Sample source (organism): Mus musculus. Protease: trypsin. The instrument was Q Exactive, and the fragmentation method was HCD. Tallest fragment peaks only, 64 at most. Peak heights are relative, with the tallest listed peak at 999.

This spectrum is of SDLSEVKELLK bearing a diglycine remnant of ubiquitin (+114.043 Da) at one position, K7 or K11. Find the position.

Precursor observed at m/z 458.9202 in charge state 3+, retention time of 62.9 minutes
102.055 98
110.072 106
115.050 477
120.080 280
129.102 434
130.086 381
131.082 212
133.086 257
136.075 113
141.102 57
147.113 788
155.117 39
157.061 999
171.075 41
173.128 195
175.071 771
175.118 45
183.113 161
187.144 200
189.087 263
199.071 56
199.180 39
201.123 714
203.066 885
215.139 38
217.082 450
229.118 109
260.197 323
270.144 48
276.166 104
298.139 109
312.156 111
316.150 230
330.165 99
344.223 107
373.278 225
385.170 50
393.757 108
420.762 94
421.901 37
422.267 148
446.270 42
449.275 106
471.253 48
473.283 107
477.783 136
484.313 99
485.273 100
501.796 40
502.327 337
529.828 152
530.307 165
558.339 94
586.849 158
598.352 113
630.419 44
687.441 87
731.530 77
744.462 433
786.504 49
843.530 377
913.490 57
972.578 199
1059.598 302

The assignment to K7 agrees with y1 at 147.113, y2 at 260.197 and y4 at 502.327, while the assignment to K11 does not. Modification site K7, peptide SDLSEVK(gg)ELLK.

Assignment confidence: near certain
Peak identities: 147.113 -> y1, 260.197 -> y2, 373.278 -> y3, 187.144 -> y3²⁺, 502.327 -> y4, 744.462 -> y5, 843.530 -> y6, 422.267 -> y6²⁺, 972.578 -> y7, 1059.598 -> y8, 530.307 -> y8²⁺, 586.849 -> y9²⁺, 203.066 -> b2, 316.150 -> b3, 129.102 -> y1-H2O, 130.086 -> y1-NH3, 484.313 -> y4-H2O, 477.783 -> y7-H2O²⁺, 298.139 -> b3-H2O, 385.170 -> b4-H2O, 175.071 -> a2, 173.128 -> int LS-CO, 183.113 -> int LS-H2O, 189.087 -> int SE-CO, 199.071 -> int SE-H2O, 201.123 -> int LS, 217.082 -> int SE, 229.118 -> int DL, 312.156 -> int LSE-H2O, 330.165 -> int LSE, 471.253 -> int EVK(gg), 485.273 -> int K(gg)EL, 598.352 -> int K(gg)ELL, 102.055 -> immonium E